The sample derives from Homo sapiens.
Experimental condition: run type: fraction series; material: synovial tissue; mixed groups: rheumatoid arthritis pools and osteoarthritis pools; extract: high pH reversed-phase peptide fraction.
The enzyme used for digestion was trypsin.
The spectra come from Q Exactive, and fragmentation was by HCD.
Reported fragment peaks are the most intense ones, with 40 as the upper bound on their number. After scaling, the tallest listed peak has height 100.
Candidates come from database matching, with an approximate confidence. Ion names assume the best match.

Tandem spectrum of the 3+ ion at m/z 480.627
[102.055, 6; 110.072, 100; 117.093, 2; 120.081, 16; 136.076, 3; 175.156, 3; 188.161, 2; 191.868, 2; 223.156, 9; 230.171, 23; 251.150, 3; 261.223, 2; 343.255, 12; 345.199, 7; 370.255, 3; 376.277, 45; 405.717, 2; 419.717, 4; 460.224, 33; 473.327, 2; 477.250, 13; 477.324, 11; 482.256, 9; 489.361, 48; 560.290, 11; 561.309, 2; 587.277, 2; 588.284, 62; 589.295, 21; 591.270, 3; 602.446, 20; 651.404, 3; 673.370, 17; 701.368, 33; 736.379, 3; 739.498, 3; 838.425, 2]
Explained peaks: 110.072 Imm-H | 588.284 b3 | 489.361 y2 | 376.277 y1 | 701.368 b4 | 460.224 b2 | 230.171 tag ion | 602.446 y3 | 673.370 a4 | 560.290 a3 | 223.156 internal IH-28 | 345.199 b1 | 419.717 b5(2+) | 739.498 y4 | 370.255 y4(2+) | 251.150 internal IH | 838.425 b5
Shortlist:
- [+229.1629]-DDQIHILK[+229.1629] - 0.99
Calculated monoisotopic mass: 1438.8550 Da; Explained intensity: 78%; Cleavages seen: 7 of 7; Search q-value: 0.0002; Species: Homo sapiens; Observed mass: 1438.859 Da